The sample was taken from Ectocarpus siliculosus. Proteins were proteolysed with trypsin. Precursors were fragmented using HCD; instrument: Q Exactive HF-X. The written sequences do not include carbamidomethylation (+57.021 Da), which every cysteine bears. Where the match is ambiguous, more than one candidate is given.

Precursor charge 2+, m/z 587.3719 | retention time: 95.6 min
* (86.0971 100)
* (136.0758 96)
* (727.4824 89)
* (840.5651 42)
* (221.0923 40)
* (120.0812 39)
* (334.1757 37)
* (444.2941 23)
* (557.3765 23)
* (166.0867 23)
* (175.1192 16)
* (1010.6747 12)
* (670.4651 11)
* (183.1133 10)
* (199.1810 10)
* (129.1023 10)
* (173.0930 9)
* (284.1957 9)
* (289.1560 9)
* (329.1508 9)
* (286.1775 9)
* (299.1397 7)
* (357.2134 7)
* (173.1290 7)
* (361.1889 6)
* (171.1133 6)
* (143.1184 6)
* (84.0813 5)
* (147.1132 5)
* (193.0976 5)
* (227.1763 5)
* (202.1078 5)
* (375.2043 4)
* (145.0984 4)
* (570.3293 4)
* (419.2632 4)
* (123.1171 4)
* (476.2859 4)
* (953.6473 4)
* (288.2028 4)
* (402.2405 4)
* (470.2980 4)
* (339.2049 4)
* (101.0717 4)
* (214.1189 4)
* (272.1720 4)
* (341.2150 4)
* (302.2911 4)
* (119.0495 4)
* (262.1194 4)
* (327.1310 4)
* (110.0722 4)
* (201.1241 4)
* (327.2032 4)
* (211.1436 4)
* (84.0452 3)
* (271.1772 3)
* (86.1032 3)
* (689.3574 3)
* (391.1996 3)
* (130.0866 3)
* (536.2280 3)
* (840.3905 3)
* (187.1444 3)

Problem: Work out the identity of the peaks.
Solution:
- y1 +R, 175.1192
- y2 +I, 288.2028
- y4 +GV, 444.2941
- y5 +L, 557.3765
- y6 +L, 670.4651
- y7 +G, 727.4824
- y8 +L, 840.5651
- y9 +L, 953.6473
- y10 +G, 1010.6747
- b2 +YG, 221.0923
- b3 +L, 334.1757
- y2-NH3, 271.1772
- a2, 193.0976
- int GL-CO, 143.1184
- int GL, 171.1133
- int LL-CO, 199.1810
- int LL, 227.1763
- int GLL, 284.1957
- L/I immonium, 86.0971
- Y immonium, 136.0758

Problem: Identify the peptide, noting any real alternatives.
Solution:
1. YGLLGLLGVIR, 0.99

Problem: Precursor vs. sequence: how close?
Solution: Computed m/z 587.3713, giving +1.0 ppm error.

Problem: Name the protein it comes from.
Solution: NOT2/NOT3/NOT5 C-terminal domain-containing protein (Esi_0073_0041, D7G690), residues 356 to 366.